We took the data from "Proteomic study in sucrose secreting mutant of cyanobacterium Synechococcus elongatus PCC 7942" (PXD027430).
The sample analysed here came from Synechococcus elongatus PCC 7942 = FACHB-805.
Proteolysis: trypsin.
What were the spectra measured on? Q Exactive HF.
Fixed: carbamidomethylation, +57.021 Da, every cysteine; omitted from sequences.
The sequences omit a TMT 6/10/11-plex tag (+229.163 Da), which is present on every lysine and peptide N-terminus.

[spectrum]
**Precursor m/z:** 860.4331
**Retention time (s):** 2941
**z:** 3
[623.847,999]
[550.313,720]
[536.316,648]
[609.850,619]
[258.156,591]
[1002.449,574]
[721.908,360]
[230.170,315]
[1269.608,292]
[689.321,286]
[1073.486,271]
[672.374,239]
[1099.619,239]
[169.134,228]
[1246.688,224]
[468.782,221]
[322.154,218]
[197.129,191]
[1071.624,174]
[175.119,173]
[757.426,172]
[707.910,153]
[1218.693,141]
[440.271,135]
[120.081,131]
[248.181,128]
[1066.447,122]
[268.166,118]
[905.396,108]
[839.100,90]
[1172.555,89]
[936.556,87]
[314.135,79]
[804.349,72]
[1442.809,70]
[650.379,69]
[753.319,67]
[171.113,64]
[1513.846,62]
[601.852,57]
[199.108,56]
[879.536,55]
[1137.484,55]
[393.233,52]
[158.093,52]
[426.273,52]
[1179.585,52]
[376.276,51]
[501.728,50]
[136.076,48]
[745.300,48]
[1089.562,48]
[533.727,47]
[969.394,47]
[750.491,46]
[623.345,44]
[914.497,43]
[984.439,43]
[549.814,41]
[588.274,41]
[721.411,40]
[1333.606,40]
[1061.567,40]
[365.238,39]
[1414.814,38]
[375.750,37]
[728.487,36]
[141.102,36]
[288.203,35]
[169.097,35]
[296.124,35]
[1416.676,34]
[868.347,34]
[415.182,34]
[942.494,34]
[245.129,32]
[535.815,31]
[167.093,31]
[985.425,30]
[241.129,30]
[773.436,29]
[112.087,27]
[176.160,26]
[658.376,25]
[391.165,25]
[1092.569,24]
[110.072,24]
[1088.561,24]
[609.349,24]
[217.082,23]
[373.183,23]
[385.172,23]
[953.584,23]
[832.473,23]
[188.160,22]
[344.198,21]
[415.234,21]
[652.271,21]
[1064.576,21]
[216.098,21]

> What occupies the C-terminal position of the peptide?
Arginine [R].

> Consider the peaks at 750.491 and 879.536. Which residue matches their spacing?
gap=129.045; residue=glutamate (E); residue mass=129.043

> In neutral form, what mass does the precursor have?
The value is 2578.277 Da, the product of (m/z − 1.00728) and 3.

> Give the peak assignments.
y1 +R at 175.119 | y2 +M(ox) at 322.154 | y5 +SQD at 652.271 | y6 +T at 753.319 | y7 +D at 868.347 | y8 +T at 969.394 | y9 +P at 1066.447 | y9(2+) at 533.727 | y10 +A at 1137.484 | y12 +PV at 1333.606 | b1 +Y at 393.233 | b2 +K at 750.491 | b2(2+) at 375.750 | b3 +E at 879.536 | b3(2+) at 440.271 | b4 +G at 936.556 | b4(2+) at 468.782 | b5 +Y at 1099.619 | b5(2+) at 550.313 | b6 +F at 1246.688 | b6(2+) at 623.847 | b7(2+) +P at 672.374 | b8 +V at 1442.809 | b8(2+) at 721.908 | b9 +A at 1513.846 | b9(2+) at 757.426 | y1-NH3 at 158.093 | y2-CH4SO at 258.156 | y3-CH4SO at 373.183 | y5-CH4SO at 588.274 | y6-CH4SO at 689.321 | y7-CH4SO at 804.349 | y8-CH4SO at 905.396 | y9-CH4SO at 1002.449 | y9-CH4SO(2+) at 501.728 | y10-CH4SO at 1073.486 | y11-CH4SO at 1172.555 | y12-CH4SO at 1269.608 | y13-CH4SO at 1416.676 | a1 at 365.238 | a5 at 1071.624 | a6 at 1218.693 | a8 at 1414.814 | p-CH4SO(3+) at 839.100 | AP-CO internal at 141.102 | AP internal at 169.097 | PV-CO internal at 169.134 | VA internal at 171.113 | PV internal at 197.129 | PT internal at 199.108 | SQ internal at 216.098 | TD internal at 217.082 | FP internal at 245.129 | PVA internal at 268.166 | PTD-H2O internal at 296.124 | PTD internal at 314.135 | FPV internal at 344.198 | APTD internal at 385.172 | PTDT internal at 415.182 | FPVA internal at 415.234 | imm. R-NH3 at 112.087 | imm. F at 120.081 | imm. Y at 136.076 | cleaved tag at 230.170

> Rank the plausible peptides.
YKEGYFPVAPTDTSQDM(ox)R
Assignment confidence: almost certain, 99%